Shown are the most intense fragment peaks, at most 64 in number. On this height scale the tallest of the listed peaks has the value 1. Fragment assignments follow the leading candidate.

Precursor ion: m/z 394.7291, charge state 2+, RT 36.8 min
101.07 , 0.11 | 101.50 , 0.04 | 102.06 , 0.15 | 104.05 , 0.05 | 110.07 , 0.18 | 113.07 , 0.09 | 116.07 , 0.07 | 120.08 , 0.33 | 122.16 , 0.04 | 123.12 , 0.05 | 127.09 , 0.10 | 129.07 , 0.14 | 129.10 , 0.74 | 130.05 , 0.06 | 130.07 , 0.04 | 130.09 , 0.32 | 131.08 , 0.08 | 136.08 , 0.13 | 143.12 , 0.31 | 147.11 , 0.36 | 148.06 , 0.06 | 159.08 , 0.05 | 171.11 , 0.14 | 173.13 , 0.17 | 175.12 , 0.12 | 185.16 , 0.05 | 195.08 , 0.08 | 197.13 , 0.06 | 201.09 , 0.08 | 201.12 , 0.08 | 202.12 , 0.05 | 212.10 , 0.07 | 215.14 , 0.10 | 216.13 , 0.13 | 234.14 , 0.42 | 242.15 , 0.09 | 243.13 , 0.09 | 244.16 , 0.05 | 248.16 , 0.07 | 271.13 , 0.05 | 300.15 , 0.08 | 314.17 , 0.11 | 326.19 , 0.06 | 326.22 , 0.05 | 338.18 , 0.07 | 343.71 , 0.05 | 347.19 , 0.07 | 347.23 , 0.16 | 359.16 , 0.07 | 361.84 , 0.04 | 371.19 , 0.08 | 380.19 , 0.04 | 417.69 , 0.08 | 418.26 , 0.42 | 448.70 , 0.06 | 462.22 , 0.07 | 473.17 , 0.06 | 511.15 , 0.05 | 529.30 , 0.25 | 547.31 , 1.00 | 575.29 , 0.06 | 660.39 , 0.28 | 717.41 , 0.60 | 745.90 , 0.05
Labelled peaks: a2 (101.07), E immonium (102.06), b2 (129.07), y1-H2O (129.10), y1-NH3 (130.09), internal-GI-CO (143.12), y1 (147.11), internal-GI (171.11), internal-EA (201.09), y4-NH3++ (201.12), internal-IE-CO (215.14), y2-H2O (216.13), y2 (234.14), b3 (242.15), internal-IE (243.13), internal-GIE (300.15), internal-IEA (314.17), y3 (347.23), b4 (371.19), y4 (418.26), y5-H2O (529.30), y5 (547.31), y6 (660.39), y7 (717.41)
Best candidate: AGIEALSK
Estimated probability: 99%
PTMs: none | Chemical formula: C34H61N9O12 | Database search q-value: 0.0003 | Order not fixed by the main ion series: none

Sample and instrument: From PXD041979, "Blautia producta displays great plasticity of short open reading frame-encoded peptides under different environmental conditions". The sample was prepared from Blautia producta ATCC 27340 = DSM 2950. Protein cleavage by trypsin. Dissociation method: HCD.